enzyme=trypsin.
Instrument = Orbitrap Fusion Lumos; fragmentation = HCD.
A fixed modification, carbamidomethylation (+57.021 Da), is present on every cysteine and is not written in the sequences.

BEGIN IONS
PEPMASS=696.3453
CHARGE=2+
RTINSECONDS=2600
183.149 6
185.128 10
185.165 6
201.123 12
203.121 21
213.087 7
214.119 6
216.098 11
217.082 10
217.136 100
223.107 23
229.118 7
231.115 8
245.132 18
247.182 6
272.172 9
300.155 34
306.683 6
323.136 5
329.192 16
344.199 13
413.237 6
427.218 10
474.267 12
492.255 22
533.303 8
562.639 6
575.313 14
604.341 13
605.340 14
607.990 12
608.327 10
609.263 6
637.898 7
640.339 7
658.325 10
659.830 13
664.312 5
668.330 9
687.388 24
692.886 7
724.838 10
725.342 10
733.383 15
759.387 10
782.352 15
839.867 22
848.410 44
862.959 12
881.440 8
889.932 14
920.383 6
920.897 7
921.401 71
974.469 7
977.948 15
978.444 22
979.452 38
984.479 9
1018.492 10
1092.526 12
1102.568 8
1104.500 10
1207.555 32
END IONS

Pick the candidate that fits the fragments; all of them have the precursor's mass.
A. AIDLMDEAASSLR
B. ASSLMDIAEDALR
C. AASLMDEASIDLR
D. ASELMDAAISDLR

Answer: A
Match counts for b and y ions: 10 for A, 2 for B, 1 for C and 1 for D.

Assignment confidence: confident, 99%
Peak assignments:
- y8, 848.410
- y9, 979.452
- b3, 300.155
- y11, 1207.555
- y7, 733.383
- y6, 604.341
- y10, 1092.526
- b2, 185.128
- y5, 533.303
- b4, 413.237